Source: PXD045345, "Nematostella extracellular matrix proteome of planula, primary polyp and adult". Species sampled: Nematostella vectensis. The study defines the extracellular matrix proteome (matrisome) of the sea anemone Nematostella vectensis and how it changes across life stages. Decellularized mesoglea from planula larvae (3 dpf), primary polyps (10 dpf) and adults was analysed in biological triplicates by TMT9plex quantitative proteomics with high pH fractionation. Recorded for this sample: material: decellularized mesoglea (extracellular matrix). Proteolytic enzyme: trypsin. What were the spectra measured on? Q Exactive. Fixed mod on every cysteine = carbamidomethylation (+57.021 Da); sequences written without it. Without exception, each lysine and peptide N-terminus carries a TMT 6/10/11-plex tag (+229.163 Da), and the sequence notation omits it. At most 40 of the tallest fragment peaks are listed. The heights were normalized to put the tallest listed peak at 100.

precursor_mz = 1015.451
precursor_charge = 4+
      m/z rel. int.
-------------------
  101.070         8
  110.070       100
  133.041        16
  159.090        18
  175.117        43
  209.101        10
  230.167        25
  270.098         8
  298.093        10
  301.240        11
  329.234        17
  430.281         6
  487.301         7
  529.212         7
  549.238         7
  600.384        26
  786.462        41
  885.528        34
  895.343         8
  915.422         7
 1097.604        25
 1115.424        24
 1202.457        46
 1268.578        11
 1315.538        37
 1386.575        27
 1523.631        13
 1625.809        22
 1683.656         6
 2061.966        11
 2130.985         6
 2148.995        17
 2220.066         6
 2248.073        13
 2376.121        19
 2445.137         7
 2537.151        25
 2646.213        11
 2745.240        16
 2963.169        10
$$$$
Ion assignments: 175.117: y1 +R, 549.238: y4 +CVD, 895.343: y6 +CW, 1115.424: y8 +GY, 1202.457: y9 +S, 1315.538: y10 +L, 1386.575: y11 +A, 1523.631: y12 +H, 1683.656: y13 +C, 329.234: b1 +V, 430.281: b2 +T, 487.301: b3 +G, 600.384: b4 +L, 786.462: b5 +W, 885.528: b6 +V, 1097.604: b8 +PD, 1625.809: b12, 2061.966: b16, 2148.995: b17 +S, 2248.073: b18 +V, 2376.121: b19 +Q, 1268.578: b20^2+ +C, 915.422: b22^3+ +HA, 2130.985: b17-18, 301.240: a1, 2220.066: a18, 209.101: int HA, 270.098: int CH-28, 298.093: int CH, 529.212: int PDCR, 101.070: immonium Q, 110.070: immonium H, 133.041: immonium C(cam), 159.090: immonium W, 230.167: whole tag
Sequence: VTGLWVPDCRPDGSYESVQCHALSGYCWCVDR (firm, 99%)
Modified residues: only the fixed ones; Elemental formula: C172[13C]4H261N48[15N]O54S4; Calculated mass: 4057.8171 Da; Explained intensity: 91%; Backbone bonds with an ion: 20 of 31; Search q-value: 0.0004; Neutral mass: 4057.775 Da; Order taken from the database: P7-D8, C9-D12, G13-E16, G25-Y26, C27-W28, C29-D31